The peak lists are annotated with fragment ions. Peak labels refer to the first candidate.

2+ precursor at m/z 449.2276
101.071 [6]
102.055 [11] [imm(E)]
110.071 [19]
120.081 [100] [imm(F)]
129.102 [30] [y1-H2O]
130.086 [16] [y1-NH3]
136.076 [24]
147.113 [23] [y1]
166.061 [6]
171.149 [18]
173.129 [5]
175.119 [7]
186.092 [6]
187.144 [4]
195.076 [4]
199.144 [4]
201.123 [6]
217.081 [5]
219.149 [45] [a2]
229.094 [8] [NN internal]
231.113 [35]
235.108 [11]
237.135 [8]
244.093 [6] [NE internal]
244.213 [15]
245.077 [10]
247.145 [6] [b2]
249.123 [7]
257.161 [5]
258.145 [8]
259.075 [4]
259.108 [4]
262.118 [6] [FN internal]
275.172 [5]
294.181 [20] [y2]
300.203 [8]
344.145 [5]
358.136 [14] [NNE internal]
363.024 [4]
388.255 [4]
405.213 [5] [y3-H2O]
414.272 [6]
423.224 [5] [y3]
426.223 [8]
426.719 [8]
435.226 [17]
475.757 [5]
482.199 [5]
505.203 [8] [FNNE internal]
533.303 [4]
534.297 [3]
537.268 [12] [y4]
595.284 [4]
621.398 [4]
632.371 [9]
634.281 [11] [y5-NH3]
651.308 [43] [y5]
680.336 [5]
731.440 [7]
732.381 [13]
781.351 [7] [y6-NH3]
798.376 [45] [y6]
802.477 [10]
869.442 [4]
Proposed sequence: VFNNEFK
Match confidence: confident
Formula: C42H60N10O12
Precursor error: +1.6 ppm
Backbone bonds with an ion: 6 of 6
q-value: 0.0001
Likely co-fragmented peptide: VVDEVAVVETKR/3 at m/z 448.59, with y1 175.119, b2 199.144, y4 533.303, y5 632.371, y6 731.440, y7 802.477

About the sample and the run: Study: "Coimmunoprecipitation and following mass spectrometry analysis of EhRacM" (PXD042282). The sample originates from Entamoeba histolytica HM-1:IMSS. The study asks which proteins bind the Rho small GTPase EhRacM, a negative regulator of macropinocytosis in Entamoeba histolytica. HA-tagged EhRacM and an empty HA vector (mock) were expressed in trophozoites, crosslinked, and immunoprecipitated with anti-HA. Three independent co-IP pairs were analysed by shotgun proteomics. Experimental condition: strain: HM-1:IMSS; material: trophozoites; genotype: empty vector (pEhEx-HA mock); treatment: DSP crosslinking; medium: BIS medium; extract: anti-HA co-immunoprecipitation eluate. Digestion was done with trypsin. Measured on Orbitrap Fusion Lumos.